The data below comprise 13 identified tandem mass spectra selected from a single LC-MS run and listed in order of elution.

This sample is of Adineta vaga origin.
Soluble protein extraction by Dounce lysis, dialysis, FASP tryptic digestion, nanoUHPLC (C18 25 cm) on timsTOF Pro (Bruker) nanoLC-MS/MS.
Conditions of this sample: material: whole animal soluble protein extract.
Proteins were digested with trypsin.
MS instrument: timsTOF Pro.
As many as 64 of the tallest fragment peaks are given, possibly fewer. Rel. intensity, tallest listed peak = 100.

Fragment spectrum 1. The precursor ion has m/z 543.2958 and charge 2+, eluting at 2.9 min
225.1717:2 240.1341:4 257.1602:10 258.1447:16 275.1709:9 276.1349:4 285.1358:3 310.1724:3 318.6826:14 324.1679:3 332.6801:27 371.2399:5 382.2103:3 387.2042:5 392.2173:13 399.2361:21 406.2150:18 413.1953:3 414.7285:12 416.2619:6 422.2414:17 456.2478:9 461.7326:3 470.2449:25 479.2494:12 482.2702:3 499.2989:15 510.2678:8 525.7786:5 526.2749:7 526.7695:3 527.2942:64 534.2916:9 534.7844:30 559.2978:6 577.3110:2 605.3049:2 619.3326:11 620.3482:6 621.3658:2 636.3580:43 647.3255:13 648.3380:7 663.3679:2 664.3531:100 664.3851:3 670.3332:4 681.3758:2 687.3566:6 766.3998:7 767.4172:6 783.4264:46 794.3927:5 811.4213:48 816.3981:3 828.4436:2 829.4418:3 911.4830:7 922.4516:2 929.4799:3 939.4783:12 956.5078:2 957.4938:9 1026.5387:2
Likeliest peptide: RLEQHFQK, 0.99
Calculated mass: 1084.5778 Da
Precursor error: -0.7 ppm
Annotation: 257.1602 [y_2-H2O]; 258.1447 [y_2-NH3]; 275.1709 [y_2]; 276.1349 [FQ internal]; 285.1358 [HF internal]; 324.1679 [b_5-NH3 2+]; 332.6801 [b_5 2+]; 371.2399 [a_3]; 382.2103 [b_3-NH3]; 399.2361 [b_3]; 406.2150 [b_6 2+]; 413.1953 [QHF internal]; 422.2414 [y_3]; 461.7326 [b_7-NH3 2+]; 470.2449 [b_7 2+]; 499.2989 [a_4]; 510.2678 [b_4-NH3]; 527.2942 [b_4]; 534.2916 [prec-H2O 2+]; 534.7844 [prec-NH3 2+]; 559.2978 [y_4]; 636.3580 [a_5]; 647.3255 [b_5-NH3]; 664.3531 [b_5]; 670.3332 [y_5-NH3]; 687.3566 [y_5]; 783.4264 [a_6]; 794.3927 [b_6-NH3]; 811.4213 [b_6]; 816.3981 [y_6]; 911.4830 [y_7-H2O]; 922.4516 [b_7-NH3]; 929.4799 [y_7]; 939.4783 [b_7]

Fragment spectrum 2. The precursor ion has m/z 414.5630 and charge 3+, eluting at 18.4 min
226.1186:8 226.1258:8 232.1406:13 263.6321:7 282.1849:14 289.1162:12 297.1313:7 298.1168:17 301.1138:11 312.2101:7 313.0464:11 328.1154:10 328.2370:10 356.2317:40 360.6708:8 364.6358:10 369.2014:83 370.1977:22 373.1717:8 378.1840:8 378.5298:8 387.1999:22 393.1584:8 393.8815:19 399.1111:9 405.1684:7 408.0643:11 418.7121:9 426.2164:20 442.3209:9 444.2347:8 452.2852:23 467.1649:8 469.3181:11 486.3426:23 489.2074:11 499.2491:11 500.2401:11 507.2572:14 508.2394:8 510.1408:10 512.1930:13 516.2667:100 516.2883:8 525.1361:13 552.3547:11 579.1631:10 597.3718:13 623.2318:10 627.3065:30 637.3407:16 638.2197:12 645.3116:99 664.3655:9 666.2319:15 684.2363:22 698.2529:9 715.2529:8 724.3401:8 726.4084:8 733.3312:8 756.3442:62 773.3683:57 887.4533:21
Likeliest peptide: KNILQEFHGR, 0.99
Calculated mass: 1240.6677 Da
Precursor error: -0.4 ppm
Annotation: 226.1186 [b_2-NH3]; 232.1406 [y_2]; 328.2370 [a_3]; 356.2317 [b_3]; 369.2014 [y_3]; 378.1840 [y_6-H2O 2+]; 452.2852 [b_4-NH3]; 469.3181 [b_4]; 499.2491 [y_4-NH3]; 516.2667 [y_4]; 597.3718 [b_5]; 627.3065 [y_5-H2O]; 645.3116 [y_5]; 726.4084 [b_6]; 756.3442 [y_6-NH3]; 773.3683 [y_6]

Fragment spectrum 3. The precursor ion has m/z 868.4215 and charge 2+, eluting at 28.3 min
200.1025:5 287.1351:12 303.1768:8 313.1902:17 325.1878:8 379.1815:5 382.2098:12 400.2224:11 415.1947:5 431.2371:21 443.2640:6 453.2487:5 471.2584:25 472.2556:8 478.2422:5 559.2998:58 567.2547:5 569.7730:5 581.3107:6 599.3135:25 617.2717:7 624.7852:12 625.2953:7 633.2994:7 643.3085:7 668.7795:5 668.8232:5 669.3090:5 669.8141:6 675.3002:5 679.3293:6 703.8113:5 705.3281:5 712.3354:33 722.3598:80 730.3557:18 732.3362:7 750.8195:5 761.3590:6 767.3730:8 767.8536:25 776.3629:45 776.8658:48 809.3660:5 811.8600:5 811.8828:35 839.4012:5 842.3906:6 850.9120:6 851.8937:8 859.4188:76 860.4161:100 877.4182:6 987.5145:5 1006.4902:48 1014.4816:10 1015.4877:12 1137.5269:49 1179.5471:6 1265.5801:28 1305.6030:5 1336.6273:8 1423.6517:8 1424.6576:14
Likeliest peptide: LAQSAQMFHYQQQR, 0.99
Calculated mass: 1734.8260 Da
Precursor error: +1.4 ppm
Annotation: 200.1025 [AQ internal]; 287.1351 [AQS internal]; 303.1768 [y_2]; 313.1902 [b_3]; 382.2098 [b_4-H2O]; 400.2224 [b_4]; 415.1947 [QSAQ internal]; 431.2371 [y_3]; 443.2640 [a_5]; 453.2487 [b_5-H2O]; 471.2584 [b_5]; 559.2998 [y_4]; 581.3107 [b_6-H2O]; 599.3135 [b_6]; 624.7852 [y_9-NH3 2+]; 633.2994 [y_9 2+]; 668.8232 [y_10 2+]; 703.8113 [y_11-NH3 2+]; 705.3281 [y_5-NH3]; 712.3354 [y_11 2+]; 722.3598 [y_5]; 730.3557 [b_7]; 767.8536 [y_12-NH3 2+]; 776.3629 [y_12 2+]; 776.8658 [y_12 2+ iso1]; 811.8828 [y_13 2+]; 842.3906 [y_6-NH3]; 859.4188 [y_6]; 877.4182 [b_8]; 1006.4902 [y_7]; 1014.4816 [b_9]; 1015.4877 [b_9 iso1]; 1137.5269 [y_8]; 1265.5801 [y_9]; 1305.6030 [b_11]; 1336.6273 [y_10]; 1423.6517 [y_11]; 1424.6576 [y_11 iso1]

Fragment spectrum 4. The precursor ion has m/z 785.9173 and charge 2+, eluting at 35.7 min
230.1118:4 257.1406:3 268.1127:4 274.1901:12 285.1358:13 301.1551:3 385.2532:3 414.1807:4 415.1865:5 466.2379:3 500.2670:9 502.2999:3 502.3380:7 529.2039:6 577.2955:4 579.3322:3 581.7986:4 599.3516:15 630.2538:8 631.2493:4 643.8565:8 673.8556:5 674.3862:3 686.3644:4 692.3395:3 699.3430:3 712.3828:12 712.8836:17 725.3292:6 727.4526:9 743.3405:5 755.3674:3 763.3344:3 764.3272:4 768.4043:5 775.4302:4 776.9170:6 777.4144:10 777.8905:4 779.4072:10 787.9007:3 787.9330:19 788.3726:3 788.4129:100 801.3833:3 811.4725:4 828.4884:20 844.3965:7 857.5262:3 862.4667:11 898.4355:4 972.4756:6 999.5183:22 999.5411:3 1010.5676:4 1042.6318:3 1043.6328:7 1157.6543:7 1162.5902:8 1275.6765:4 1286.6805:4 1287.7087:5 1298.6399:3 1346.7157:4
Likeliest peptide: FHEDTLTKPLDVR, 0.99
Calculated mass: 1569.8151 Da
Precursor error: +3.1 ppm
Annotation: 257.1406 [a_2]; 274.1901 [y_2]; 285.1358 [b_2]; 414.1807 [b_3]; 502.2999 [y_4]; 529.2039 [b_4]; 579.3322 [y_10 2+]; 599.3516 [y_5]; 630.2538 [b_5]; 643.8565 [y_11 2+]; 712.3828 [y_12 2+]; 712.8836 [y_12 2+ iso1]; 725.3292 [b_6-H2O]; 727.4526 [y_6]; 743.3405 [b_6]; 776.9170 [prec-H2O 2+]; 777.4144 [prec-NH3 2+]; 811.4725 [y_7-NH3]; 828.4884 [y_7]; 844.3965 [b_7]; 972.4756 [b_8]; 1042.6318 [y_9]; 1157.6543 [y_10]; 1286.6805 [y_11]

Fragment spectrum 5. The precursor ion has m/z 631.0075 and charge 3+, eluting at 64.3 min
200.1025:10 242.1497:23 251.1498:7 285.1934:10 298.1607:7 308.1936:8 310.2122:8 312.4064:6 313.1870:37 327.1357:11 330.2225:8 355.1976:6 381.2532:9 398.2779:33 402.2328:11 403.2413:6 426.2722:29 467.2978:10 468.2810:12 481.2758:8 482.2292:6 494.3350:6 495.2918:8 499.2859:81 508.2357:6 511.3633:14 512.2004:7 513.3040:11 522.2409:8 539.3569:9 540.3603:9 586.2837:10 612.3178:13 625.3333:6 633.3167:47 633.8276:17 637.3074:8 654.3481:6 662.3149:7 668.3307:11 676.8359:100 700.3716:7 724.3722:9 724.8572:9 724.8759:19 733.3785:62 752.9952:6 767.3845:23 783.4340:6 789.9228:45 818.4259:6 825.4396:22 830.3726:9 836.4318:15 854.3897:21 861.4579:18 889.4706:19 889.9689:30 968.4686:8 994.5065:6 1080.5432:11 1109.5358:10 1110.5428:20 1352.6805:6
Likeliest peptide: LGAAILSGVDNIHMPPGTK, 0.99
Calculated mass: 1890.0033 Da
Precursor error: -1.4 ppm
Annotation: 200.1025 [GAA internal]; 242.1497 [b_3]; 251.1498 [IH internal]; 285.1934 [a_4]; 313.1870 [b_4]; 398.2779 [a_5]; 402.2328 [y_4]; 426.2722 [b_5]; 481.2758 [y_5-H2O]; 499.2859 [y_5]; 511.3633 [a_6]; 539.3569 [b_6]; 612.3178 [y_6-H2O]; 625.3333 [prec-NH3 3+]; 633.3167 [y_12 2+]; 668.3307 [y_13-NH3 2+]; 676.8359 [y_13 2+]; 724.3722 [y_14-H2O 2+]; 724.8572 [y_14-NH3 2+]; 733.3785 [y_14 2+]; 767.3845 [y_7]; 789.9228 [y_15 2+]; 825.4396 [y_16 2+]; 889.4706 [y_18 2+]; 889.9689 [y_18 2+ iso1]; 994.5065 [y_9]; 1109.5358 [y_10]; 1352.6805 [y_13]

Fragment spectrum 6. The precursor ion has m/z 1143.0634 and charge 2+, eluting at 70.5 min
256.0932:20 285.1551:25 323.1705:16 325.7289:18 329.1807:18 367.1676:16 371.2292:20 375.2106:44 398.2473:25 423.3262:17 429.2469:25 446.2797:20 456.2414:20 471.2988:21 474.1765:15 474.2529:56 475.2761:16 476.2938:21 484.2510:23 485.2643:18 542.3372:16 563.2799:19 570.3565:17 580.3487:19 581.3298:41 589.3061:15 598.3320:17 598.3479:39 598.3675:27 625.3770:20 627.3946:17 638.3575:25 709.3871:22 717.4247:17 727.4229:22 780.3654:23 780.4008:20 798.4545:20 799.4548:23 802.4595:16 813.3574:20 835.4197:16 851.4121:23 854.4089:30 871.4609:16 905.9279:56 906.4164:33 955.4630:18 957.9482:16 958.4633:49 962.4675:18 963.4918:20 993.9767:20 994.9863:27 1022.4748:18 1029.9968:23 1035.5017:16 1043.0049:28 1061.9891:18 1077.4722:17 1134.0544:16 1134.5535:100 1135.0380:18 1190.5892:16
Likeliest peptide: SLVANLGAANC[+57.0215]FTIDHLDEPK, 0.90
Calculated mass: 2284.1158 Da
Precursor error: -1.5 ppm
Annotation: 285.1551 [VAN internal]; 371.2292 [b_4]; 485.2643 [b_5]; 570.3565 [a_6]; 580.3487 [b_6-H2O]; 581.3298 [b_6-NH3]; 598.3479 [b_6]; 638.3575 [b_7-NH3]; 709.3871 [b_8-NH3]; 780.3654 [y_13 2+]; 957.9482 [y_17 2+]; 1043.0049 [y_19 2+]; 1134.0544 [prec-H2O 2+]; 1134.5535 [prec-NH3 2+]

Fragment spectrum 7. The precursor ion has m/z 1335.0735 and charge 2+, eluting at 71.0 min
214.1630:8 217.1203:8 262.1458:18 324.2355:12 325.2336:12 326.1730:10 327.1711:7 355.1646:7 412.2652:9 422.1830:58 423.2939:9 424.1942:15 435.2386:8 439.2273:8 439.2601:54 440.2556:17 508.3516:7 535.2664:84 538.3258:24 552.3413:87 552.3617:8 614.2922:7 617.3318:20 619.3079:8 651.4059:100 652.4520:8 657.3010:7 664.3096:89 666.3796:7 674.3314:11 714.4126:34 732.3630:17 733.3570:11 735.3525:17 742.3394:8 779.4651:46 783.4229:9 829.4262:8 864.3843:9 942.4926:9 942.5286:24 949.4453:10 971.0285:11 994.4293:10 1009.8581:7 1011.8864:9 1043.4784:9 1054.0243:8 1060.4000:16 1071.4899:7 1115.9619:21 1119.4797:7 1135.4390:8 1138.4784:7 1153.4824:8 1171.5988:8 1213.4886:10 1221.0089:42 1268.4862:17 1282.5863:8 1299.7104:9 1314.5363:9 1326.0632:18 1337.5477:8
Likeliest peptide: IDPLLVQYDNDDDC[+57.0215]EEAELC[+57.0215]SR, 0.99
Calculated mass: 2668.1269 Da
Precursor error: +2.1 ppm
Annotation: 262.1458 [y_2]; 326.1730 [b_3]; 422.1830 [y_3]; 423.2939 [PLLV internal]; 439.2601 [b_4]; 535.2664 [y_4]; 552.3413 [b_5]; 651.4059 [b_6]; 664.3096 [y_5]; 735.3525 [y_6]; 779.4651 [b_7]; 864.3843 [y_7]; 942.5286 [b_8]; 1009.8581 [y_16 2+]; 1115.9619 [y_18 2+]; 1135.4390 [y_9-H2O]; 1153.4824 [y_9]; 1171.5988 [b_10]; 1221.0089 [y_20 2+]; 1268.4862 [y_10]; 1326.0632 [prec-H2O 2+]

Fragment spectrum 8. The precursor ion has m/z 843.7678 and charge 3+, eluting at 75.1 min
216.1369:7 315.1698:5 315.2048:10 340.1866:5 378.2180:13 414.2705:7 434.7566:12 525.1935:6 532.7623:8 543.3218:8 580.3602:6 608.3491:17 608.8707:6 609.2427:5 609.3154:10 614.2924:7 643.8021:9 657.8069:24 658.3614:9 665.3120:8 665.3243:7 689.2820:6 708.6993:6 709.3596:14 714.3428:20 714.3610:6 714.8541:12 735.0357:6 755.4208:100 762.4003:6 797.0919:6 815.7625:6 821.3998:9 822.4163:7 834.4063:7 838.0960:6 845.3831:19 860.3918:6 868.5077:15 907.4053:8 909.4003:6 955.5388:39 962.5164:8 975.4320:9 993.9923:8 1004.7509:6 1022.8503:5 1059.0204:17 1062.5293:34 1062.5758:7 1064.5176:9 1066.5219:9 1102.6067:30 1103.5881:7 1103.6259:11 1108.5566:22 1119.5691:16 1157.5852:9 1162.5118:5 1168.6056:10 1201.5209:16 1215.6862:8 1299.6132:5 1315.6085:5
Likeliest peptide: SKVVESDDDPELLFSIPFHGAVK, 0.99
Calculated mass: 2528.2799 Da
Precursor error: +0.7 ppm
Annotation: 216.1369 [b_2]; 315.2048 [b_3]; 340.1866 [PEL internal]; 378.2180 [y_7 2+]; 414.2705 [b_4]; 434.7566 [y_8 2+]; 543.3218 [b_5]; 608.3491 [y_11 2+]; 609.3154 [PFHGAV internal]; 657.8069 [b_12 2+]; 658.3614 [y_6]; 714.3428 [b_13 2+]; 755.4208 [y_7]; 838.0960 [prec-NH3 3+]; 860.3918 [b_8]; 868.5077 [y_8]; 955.5388 [y_9]; 975.4320 [b_9]; 993.9923 [y_18 2+]; 1102.6067 [y_10]; 1157.5852 [y_21 2+]; 1201.5209 [b_11]; 1215.6862 [y_11]

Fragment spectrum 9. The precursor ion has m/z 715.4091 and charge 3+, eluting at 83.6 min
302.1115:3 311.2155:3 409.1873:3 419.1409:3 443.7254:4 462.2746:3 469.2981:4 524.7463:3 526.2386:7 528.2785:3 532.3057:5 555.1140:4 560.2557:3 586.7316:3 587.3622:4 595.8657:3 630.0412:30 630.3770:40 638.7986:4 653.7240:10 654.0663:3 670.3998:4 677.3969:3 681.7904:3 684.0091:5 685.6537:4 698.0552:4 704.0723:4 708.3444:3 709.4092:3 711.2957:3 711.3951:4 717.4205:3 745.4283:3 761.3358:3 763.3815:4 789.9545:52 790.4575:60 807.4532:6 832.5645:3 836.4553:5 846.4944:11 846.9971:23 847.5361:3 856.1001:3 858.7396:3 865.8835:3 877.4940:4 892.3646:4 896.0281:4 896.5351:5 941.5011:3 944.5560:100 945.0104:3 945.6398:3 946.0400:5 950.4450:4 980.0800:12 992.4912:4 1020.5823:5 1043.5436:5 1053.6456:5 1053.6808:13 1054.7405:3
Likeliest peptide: NAAPVLPQYHPTLLLELVR, 0.90
Calculated mass: 2143.2154 Da
Precursor error: -4.6 ppm
Annotation: 469.2981 [LLLE internal]; 526.2386 [PQYH internal]; 595.8657 [y_10 2+]; 630.0412 [y_16 3+]; 630.3770 [y_16 3+ iso1]; 677.3969 [y_11 2+]; 709.4092 [prec-H2O 3+]; 789.9545 [y_13 2+]; 790.4575 [y_13 2+ iso1]; 846.4944 [y_14 2+]; 896.0281 [y_15 2+]; 896.5351 [y_15 2+ iso1]; 944.5560 [y_16 2+]; 980.0800 [y_17 2+]

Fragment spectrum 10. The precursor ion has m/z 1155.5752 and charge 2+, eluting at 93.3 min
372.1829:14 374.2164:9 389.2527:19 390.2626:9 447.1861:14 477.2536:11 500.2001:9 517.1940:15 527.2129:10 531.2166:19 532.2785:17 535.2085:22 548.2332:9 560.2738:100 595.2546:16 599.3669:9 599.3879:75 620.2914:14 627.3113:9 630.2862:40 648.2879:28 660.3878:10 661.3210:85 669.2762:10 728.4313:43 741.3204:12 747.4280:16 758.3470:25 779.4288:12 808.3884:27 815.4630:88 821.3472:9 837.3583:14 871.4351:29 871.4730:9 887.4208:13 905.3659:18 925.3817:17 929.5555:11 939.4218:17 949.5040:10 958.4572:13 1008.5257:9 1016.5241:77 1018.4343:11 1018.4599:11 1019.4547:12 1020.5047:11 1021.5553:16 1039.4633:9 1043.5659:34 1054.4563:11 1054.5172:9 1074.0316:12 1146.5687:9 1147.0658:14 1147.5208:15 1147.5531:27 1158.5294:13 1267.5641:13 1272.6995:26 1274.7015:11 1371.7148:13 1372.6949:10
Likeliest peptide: YDPALTFMDNVDLSEPILTR, 0.99
Calculated mass: 2309.1249 Da
Precursor error: +4.7 ppm
Annotation: 389.2527 [y_3]; 447.1861 [b_4]; 532.2785 [a_5]; 560.2738 [b_5]; 599.3879 [y_5]; 661.3210 [b_6]; 728.4313 [y_6]; 808.3884 [b_7]; 815.4630 [y_7]; 939.4218 [b_8]; 1016.5241 [y_18 2+]; 1043.5659 [y_9]; 1054.4563 [b_9]; 1074.0316 [y_19 2+]; 1146.5687 [prec-H2O 2+]; 1147.0658 [prec-NH3 2+]; 1267.5641 [b_11]; 1371.7148 [y_12]
Another precursor seems to contribute: WSGAEVQISDMSLEDYILGAK, charge 2, m/z 1156.56; its peaks: 531.2166 [b_5]; 630.2862 [b_6]; 758.3470 [b_7]; 779.4288 [y_7]; 871.4351 [b_8]; 958.4572 [b_9]; 1021.5553 [y_9]

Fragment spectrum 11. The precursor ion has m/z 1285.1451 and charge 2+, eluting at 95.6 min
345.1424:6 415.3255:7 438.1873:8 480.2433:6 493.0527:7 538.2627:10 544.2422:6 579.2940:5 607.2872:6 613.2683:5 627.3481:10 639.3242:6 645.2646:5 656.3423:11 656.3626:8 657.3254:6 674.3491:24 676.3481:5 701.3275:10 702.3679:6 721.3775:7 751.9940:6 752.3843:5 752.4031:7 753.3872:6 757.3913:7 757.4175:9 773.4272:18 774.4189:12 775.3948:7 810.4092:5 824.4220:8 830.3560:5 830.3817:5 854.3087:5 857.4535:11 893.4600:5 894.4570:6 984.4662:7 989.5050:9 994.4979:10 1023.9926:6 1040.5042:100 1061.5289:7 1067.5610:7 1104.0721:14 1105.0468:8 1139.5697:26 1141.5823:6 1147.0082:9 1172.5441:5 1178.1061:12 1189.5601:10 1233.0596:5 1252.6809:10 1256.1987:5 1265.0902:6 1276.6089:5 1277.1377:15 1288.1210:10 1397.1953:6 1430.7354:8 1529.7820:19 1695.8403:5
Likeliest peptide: TNFPTIVTDAEGAIVPIEYFSER, 0.99
Calculated mass: 2568.2748 Da
Precursor error: +0.3 ppm
Annotation: 538.2627 [y_4]; 544.2422 [b_5-NH3]; 656.3423 [b_6-H2O]; 657.3254 [b_6-NH3]; 674.3491 [b_6]; 701.3275 [y_5]; 773.4272 [b_7]; 830.3560 [y_6]; 857.4535 [b_8-NH3]; 989.5050 [b_9]; 1040.5042 [y_8]; 1104.0721 [y_20 2+]; 1139.5697 [y_9]; 1172.5441 [b_11-NH3]; 1189.5601 [b_11]; 1252.6809 [y_10]; 1276.6089 [prec-NH3 2+]; 1430.7354 [b_14]; 1529.7820 [b_15]; 1695.8403 [y_15]

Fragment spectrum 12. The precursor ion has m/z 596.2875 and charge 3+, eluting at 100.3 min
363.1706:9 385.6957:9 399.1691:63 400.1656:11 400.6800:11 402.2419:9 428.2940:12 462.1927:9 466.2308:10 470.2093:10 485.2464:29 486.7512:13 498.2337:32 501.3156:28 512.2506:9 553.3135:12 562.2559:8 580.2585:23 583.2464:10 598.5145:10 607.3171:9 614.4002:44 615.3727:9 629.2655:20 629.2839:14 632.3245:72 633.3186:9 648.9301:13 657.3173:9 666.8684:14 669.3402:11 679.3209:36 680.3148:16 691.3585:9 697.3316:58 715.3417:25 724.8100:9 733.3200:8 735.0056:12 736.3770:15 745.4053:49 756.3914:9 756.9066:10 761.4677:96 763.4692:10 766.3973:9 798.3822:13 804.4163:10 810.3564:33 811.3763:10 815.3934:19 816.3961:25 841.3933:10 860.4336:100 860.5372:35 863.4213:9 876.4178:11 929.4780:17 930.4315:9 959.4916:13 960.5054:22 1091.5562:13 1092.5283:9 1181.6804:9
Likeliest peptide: QAPWDVMVDLFFYR, 0.90
Calculated mass: 1785.8549 Da
Precursor error: -7.9 ppm
Annotation: 399.1691 [PWD internal]; 485.2464 [y_3]; 498.2337 [PWDV internal]; 580.2585 [b_5-H2O]; 632.3245 [y_4]; 669.3402 [a_6]; 679.3209 [b_6-H2O]; 680.3148 [b_6-NH3]; 697.3316 [b_6]; 745.4053 [y_5]; 810.3564 [b_7-H2O]; 860.4336 [y_6]; 959.4916 [y_7]

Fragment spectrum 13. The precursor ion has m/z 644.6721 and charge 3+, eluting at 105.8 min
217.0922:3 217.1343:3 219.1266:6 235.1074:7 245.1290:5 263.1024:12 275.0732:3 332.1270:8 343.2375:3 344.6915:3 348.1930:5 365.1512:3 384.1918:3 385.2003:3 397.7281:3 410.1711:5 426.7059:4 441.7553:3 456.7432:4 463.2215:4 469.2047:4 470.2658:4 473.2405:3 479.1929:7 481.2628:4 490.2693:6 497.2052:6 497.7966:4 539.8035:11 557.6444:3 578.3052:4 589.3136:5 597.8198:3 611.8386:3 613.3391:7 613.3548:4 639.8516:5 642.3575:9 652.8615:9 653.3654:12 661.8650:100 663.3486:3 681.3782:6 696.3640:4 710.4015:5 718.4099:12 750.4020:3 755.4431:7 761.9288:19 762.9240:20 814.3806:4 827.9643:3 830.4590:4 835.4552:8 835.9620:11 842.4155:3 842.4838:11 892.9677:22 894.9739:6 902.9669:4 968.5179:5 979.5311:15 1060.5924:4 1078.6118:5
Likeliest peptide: FDFSLPFVHSIVTSAHK, 0.99
Calculated mass: 1930.9941 Da
Precursor error: +0.2 ppm
Annotation: 217.1343 [PF-CO internal]; 235.1074 [a_2]; 245.1290 [PF internal]; 263.1024 [b_2]; 348.1930 [FSL internal]; 410.1711 [b_3]; 463.2215 [DFSL internal]; 479.1929 [b_4-H2O]; 481.2628 [y_9-H2O 2+]; 490.2693 [y_9 2+]; 497.2052 [b_4]; 539.8035 [y_10 2+]; 613.3391 [y_11 2+]; 642.3575 [y_6]; 652.8615 [y_12-H2O 2+]; 653.3654 [y_12-H2O 2+ iso1]; 661.8650 [y_12 2+]; 718.4099 [y_13 2+]; 755.4431 [y_7]; 761.9288 [y_14 2+]; 835.4552 [y_15 2+]; 835.9620 [y_15 2+ iso1]; 842.4838 [y_8]; 892.9677 [y_16 2+]; 979.5311 [y_9]; 1060.5924 [y_10-H2O]; 1078.6118 [y_10]